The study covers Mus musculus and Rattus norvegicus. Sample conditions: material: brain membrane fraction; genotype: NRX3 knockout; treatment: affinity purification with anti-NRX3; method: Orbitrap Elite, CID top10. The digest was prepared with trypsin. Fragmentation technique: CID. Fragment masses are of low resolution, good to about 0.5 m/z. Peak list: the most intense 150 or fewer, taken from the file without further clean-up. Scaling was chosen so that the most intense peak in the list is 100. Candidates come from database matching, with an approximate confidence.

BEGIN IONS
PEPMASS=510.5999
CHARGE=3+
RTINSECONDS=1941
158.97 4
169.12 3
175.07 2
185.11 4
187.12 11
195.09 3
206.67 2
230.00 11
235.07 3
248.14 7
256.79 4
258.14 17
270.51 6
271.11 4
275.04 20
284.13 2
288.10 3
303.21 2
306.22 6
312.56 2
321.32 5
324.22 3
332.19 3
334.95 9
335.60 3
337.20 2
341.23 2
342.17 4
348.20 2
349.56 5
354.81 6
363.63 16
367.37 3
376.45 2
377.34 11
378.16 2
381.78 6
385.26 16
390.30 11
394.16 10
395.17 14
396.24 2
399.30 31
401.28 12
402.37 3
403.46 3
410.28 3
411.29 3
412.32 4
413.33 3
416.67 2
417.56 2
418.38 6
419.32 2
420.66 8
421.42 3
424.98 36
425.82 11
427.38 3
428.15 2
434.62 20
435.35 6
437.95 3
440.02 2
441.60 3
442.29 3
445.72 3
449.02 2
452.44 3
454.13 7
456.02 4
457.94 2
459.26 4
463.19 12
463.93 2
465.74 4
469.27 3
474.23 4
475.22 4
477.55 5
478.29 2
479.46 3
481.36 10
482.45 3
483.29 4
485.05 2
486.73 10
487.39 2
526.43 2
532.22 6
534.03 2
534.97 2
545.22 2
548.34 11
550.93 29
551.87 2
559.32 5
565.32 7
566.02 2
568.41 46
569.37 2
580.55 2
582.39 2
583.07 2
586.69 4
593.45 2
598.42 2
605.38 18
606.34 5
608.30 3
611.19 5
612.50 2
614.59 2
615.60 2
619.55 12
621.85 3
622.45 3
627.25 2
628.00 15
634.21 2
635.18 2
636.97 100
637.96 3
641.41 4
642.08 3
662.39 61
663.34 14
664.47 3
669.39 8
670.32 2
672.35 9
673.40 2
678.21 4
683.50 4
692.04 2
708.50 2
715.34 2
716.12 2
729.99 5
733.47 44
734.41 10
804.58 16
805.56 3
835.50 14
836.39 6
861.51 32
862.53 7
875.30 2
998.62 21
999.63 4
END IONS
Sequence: AWHHHGAAGGFLLR [99%]
PTMs: none
Calculated mass: 1528.7800 Da
Precursor mass error: -1.4 ppm
Share of listed intensity explained: 51%
Backbone bonds with an ion: 11 of 13
Stretches of unproven order: A1-W2
What each peak is:
y1	175.07
b2	258.14
b6(2+)	363.63
b7-18(2+)	390.30
b3	395.17
b3 iso1	396.24
b7(2+)	399.30
y3	401.28
y3 iso1	402.37
y12(3+)	424.98
b8(2+)	434.62
b9(2+)	463.19
b4	532.22
y4	548.34
y11(2+)	568.41
y5	605.38
y5 iso1	606.34
y12(2+)	636.97
y6	662.39
y6 iso1	663.34
y7	733.47
y7 iso1	734.41
y8	804.58
y8 iso1	805.56
y9	861.51
y9 iso1	862.53
y10	998.62
y10 iso1	999.63